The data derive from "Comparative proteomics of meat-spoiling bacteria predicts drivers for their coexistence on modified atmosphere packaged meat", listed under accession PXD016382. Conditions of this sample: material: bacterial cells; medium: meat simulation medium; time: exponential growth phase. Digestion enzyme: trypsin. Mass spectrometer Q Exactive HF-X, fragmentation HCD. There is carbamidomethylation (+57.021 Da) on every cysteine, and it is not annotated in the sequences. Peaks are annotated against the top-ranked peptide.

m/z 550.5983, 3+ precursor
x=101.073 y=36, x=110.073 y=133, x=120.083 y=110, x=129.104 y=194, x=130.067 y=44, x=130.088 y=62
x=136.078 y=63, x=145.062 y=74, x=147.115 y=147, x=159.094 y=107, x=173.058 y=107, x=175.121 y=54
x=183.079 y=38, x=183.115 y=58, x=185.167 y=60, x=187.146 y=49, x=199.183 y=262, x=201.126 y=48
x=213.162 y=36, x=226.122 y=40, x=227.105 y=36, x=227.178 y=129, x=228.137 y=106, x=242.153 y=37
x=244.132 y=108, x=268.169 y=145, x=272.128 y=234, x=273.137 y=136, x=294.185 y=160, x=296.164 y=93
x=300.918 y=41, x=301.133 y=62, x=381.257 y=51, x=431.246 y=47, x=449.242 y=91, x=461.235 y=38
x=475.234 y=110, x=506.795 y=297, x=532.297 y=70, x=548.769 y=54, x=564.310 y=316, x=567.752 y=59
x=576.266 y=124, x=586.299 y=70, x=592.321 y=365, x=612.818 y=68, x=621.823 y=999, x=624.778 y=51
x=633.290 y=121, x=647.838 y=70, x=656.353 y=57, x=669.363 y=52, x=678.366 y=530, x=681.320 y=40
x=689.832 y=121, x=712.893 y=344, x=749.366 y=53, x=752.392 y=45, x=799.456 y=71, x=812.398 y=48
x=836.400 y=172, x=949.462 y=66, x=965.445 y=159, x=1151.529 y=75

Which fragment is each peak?
m/z 147.12: y1 +K
m/z 449.24: y4 +SSQ
m/z 586.30: y5 +H
m/z 749.37: y6 +Y
m/z 836.40: y7 +S
m/z 965.45: y8 +E
m/z 1151.53: y9 +W
m/z 576.27: y9²⁺
m/z 633.29: y10²⁺ +N
m/z 689.83: y11²⁺ +L
m/z 173.06: b2 +DG
m/z 272.13: b3 +V
m/z 129.10: y1-H2O
m/z 130.09: y1-NH3
m/z 567.75: y9-NH3²⁺
m/z 624.78: y10-NH3²⁺
m/z 681.32: y11-NH3²⁺
m/z 145.06: a2
m/z 244.13: a3
m/z 101.07: immonium Q
m/z 110.07: immonium H
m/z 136.08: immonium Y
m/z 159.09: immonium W

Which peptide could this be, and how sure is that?
DGVLNWESYHSSQK
Confidence: confident
Other candidates: none

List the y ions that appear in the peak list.
y1, y4, y5, y6, y7, y8, y9, y10 and y11.

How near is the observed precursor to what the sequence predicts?
By calculation the m/z is 550.5900, which means an error of +15.1 ppm.